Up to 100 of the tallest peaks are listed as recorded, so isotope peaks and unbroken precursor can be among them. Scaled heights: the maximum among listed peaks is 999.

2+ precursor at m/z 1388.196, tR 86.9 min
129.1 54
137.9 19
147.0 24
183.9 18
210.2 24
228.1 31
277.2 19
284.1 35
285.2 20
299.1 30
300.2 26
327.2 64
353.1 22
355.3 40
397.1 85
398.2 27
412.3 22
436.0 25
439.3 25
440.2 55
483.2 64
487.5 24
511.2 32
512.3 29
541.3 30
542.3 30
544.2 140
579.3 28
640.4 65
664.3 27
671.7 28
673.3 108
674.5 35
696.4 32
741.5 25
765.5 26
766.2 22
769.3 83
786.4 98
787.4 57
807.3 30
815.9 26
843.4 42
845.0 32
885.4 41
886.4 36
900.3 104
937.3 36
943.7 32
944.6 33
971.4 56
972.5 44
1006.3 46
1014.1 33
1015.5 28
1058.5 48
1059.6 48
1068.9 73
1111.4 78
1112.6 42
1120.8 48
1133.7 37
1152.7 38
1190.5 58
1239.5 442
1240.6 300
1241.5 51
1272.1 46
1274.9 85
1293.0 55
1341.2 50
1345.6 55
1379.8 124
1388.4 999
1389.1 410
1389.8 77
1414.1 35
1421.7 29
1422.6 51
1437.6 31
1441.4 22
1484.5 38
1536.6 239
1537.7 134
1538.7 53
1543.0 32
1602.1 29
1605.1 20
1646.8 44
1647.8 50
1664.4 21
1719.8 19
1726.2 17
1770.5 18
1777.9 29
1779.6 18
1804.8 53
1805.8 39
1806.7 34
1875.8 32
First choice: VKGLIEEMASAYEDPKEVIEFYSK
Conf.: 99%
PTMs: none
Calculated mass: 2774.3724 Da
Matched intensity: 42%
Bonds covered: 16 of 23
Fragment annotation:
y1: 147.0
b2-H2O: 210.2
b2: 228.1
y3: 397.1
a5: 483.2
b5: 511.2
y4: 544.2
b6: 640.4
y5: 673.3
a7: 741.5
b7: 769.3
y6: 786.4
y6 iso1: 787.4
y7: 885.4
b8: 900.3
b9: 971.4
b9 iso1: 972.5
b10: 1058.5
y18++: 1068.9
b11-H2O: 1111.4
y10: 1239.5
y10 iso1: 1240.6
y22++: 1274.9
b13: 1421.7
b14: 1536.6
b14 iso1: 1537.7
y13: 1646.8
y13 iso1: 1647.8
y15: 1804.8
y15 iso1: 1805.8
y16: 1875.8

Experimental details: The enzyme used for digestion was trypsin. Acquisition: HCD on Orbitrap Fusion. Fragments were measured at unit resolution, so match them within 0.5 m/z.